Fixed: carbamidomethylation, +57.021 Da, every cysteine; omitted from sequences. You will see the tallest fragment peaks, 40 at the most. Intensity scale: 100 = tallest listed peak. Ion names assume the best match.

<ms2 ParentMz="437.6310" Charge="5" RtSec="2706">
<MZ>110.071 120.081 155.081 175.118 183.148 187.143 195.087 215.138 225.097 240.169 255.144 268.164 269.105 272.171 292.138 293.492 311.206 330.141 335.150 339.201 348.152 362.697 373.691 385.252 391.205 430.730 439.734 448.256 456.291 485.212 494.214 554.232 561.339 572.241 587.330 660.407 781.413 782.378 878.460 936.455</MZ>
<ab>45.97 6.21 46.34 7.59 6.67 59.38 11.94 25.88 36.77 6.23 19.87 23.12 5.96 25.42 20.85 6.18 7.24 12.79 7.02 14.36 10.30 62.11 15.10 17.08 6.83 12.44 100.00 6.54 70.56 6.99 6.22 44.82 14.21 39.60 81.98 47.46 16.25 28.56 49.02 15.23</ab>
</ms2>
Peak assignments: 175.118 -> y1; 272.171 -> y2; 385.252 -> y3; 456.291 -> y4; 587.330 -> y5; 362.697 -> y6^2+; 781.413 -> y7; 391.205 -> y7^2+; 878.460 -> y8; 439.734 -> y8^2+; 293.492 -> y8^3+; 225.097 -> b2; 485.212 -> b4; 572.241 -> b5; 335.150 -> b6^2+; 782.378 -> b7; 936.455 -> b9; 255.144 -> y2-17; 554.232 -> b5-18; 155.081 -> int. PG; 195.087 -> int. GH; 268.164 -> int. LPG; 269.105 -> int. HM; 292.138 -> int. PGH; 330.141 -> int. PYS-18; 339.201 -> int. PGLA; 348.152 -> int. PYS; 494.214 -> int. PGHMA; 110.071 -> Imm-H
Possible sequences: {"SHPYSPLPGLASVPGHMALPR": 0.99}
PTMs: none | Elemental formula: C99H154N28O26S | Calculated mass: 2183.1310 Da | Precursor mass error: -5.6 ppm | Organism: Homo sapiens | Observed mass: 2183.119 Da | Residues whose order the peaks leave open: S1-H2, P3-Y4, P8-G9, L10-V13

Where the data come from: Material from Homo sapiens was analysed. Proteolytic enzyme: trypsin. Note that fragmentation was by HCD.